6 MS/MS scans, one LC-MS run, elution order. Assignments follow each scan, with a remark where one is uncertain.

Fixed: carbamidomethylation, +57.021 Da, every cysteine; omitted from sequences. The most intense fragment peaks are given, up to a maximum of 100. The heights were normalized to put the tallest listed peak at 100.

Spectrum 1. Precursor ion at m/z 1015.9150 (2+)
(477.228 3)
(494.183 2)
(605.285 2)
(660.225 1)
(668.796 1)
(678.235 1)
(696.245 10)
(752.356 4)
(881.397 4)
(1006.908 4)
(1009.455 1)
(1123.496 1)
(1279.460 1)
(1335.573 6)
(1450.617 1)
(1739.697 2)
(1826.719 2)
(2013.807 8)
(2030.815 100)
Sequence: FGSSDSDPDNQEFQESNK
Estimated confidence: high
Fragment assignments: 477.23 is y4 | 605.29 is y5 | 752.36 is y6 | 881.40 is y7 | 1009.46 is y8 | 1123.50 is y9 | 1335.57 is y11 | 1450.62 is y12 | 1739.70 is y15 | 1826.72 is y16 | 494.18 is b5 | 696.25 is b7 | 1279.46 is b12 | 678.24 is b7-H2O | 1006.91 is prec-H2O^2+ | 2030.82 is prec

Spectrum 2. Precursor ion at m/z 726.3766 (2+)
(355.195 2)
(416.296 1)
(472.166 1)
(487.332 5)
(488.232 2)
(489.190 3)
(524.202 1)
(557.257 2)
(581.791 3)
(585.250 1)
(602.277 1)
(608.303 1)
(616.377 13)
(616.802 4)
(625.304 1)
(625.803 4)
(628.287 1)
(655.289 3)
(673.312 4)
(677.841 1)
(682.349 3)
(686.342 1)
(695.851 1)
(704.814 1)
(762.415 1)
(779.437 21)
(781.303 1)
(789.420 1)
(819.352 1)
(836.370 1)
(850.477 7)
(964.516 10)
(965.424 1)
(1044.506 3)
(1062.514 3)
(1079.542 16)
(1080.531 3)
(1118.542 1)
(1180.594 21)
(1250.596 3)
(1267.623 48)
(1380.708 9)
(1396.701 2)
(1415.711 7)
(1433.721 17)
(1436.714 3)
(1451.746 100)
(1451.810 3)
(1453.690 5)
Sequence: ALSTDNAYEALKR
Estimated confidence: high
Fragment assignments: 416.30 is y3 | 487.33 is y4 | 616.38 is y5 | 779.44 is y6 | 850.48 is y7 | 964.52 is y8 | 1079.54 is y9 | 1180.59 is y10 | 1267.62 is y11 | 1380.71 is y12 | 488.23 is b5 | 602.28 is b6 | 673.31 is b7 | 836.37 is b8 | 965.42 is b9 | 762.42 is y6-NH3 | 1062.51 is y9-NH3 | 581.79 is y10-H2O^2+ | 1250.60 is y11-NH3 | 625.30 is y11-H2O^2+ | 625.80 is y11-NH3^2+ | 682.35 is y12-NH3^2+ | 355.20 is b4-H2O | 585.25 is b6-NH3 | 819.35 is b8-NH3 | 1451.75 is prec

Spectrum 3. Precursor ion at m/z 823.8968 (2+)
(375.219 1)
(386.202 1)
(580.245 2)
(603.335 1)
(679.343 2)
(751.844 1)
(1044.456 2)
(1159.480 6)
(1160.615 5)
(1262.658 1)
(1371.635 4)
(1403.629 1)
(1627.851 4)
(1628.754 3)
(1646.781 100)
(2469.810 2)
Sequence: CLRPCEIDDIVEK
Estimated confidence: fairly high
Fragment assignments: 375.22 is y3 | 603.34 is y5 | 1044.46 is b8 | 1159.48 is b9 | 580.25 is b9^2+ | 1371.64 is b11 | 1646.78 is prec

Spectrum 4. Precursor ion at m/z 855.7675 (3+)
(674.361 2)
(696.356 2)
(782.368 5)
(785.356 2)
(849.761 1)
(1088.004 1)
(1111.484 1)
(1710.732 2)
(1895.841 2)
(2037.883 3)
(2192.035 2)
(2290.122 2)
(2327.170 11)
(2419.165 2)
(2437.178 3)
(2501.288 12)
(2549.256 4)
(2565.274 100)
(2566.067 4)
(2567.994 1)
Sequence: KM(+15.99)NELGEEVKPHFM(+15.99)AIFSAVQK
Estimated confidence: low
Fragment assignments: 696.36 is y12^2+ | 2290.12 is y20 | 2437.18 is y21 | 2192.04 is b19 | 2419.17 is b21 | 1088.00 is b19-NH3^2+ | 849.76 is prec-H2O^3+ | 2565.27 is prec

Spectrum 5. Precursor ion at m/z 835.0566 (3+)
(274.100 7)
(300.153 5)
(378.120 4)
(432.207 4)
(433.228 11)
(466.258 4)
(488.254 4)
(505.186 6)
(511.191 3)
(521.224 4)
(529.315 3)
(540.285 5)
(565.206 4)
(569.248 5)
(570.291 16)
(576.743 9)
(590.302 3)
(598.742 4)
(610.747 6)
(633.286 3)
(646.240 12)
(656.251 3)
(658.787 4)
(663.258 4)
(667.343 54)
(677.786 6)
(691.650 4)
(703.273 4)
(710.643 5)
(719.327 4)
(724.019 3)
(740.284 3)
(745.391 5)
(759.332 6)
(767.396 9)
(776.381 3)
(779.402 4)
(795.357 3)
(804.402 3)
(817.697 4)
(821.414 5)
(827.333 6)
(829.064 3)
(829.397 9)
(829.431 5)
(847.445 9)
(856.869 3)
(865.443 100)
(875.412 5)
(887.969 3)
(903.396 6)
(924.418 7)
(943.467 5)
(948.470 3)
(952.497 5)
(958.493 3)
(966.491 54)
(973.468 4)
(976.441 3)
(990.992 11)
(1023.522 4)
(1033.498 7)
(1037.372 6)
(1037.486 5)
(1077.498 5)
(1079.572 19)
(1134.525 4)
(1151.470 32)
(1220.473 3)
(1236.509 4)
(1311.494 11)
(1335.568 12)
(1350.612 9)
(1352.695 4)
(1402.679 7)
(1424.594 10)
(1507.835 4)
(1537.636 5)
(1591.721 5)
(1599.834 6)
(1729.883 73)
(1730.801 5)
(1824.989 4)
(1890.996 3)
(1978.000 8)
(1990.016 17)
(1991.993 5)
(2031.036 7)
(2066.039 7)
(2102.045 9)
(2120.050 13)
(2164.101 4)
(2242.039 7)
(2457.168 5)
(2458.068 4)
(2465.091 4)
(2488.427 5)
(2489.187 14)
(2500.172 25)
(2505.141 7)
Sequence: VCNMGTCGTGLCLLTPTPPYYK
Estimated confidence: fairly high
Fragment assignments: 570.29 is y4 | 667.34 is y5 | 865.44 is y7 | 433.23 is y7^2+ | 966.49 is y8 | 1079.57 is y9 | 540.29 is y9^2+ | 1352.70 is y11 | 505.19 is b4 | 663.26 is b6 | 1151.47 is b11 | 1311.49 is b12 | 1424.59 is b13 | 1537.64 is b14 | 847.45 is y7-H2O | 948.47 is y8-H2O | 990.99 is y18-H2O^2+ | 646.24 is b6-NH3 | 829.06 is prec-H2O^3+ | 300.15 is internal TPT | 488.25 is internal CLLT | 829.40 is prec-H2O^3+ M+1

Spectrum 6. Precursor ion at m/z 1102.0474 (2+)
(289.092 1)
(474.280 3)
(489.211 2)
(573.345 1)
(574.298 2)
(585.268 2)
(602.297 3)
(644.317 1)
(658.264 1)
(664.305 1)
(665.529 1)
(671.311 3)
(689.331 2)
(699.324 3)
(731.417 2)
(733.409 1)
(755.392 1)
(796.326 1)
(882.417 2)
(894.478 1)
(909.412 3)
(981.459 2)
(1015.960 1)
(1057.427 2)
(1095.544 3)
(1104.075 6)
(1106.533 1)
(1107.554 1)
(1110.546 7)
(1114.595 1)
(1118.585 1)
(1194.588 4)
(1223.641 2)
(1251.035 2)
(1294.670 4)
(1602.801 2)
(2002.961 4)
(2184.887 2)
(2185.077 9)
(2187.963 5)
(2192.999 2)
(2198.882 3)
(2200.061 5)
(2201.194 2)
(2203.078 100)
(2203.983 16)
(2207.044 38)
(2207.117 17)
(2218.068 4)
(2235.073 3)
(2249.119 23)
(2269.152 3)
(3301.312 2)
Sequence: LSCQISGYALTDYGTVWIR
Estimated confidence: fairly high
Fragment assignments: 474.28 is y3 | 573.35 is y4 | 731.42 is y6 | 894.48 is y7 | 1110.55 is y9 | 1223.64 is y10 | 1294.67 is y11 | 2002.96 is y17 | 489.21 is b4 | 602.30 is b5 | 689.33 is b6 | 909.41 is b8 | 1194.59 is b11 | 585.27 is b5-NH3 | 671.31 is b6-H2O | 574.30 is a5 | 2203.08 is prec

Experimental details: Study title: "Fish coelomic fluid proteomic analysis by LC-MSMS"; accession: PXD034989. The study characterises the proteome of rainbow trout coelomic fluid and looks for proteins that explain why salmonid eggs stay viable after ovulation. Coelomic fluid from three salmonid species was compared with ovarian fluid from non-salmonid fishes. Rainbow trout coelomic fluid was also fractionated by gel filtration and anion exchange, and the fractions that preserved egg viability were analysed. The sample was digested using trypsin. Analysis was carried out on timsTOF Pro.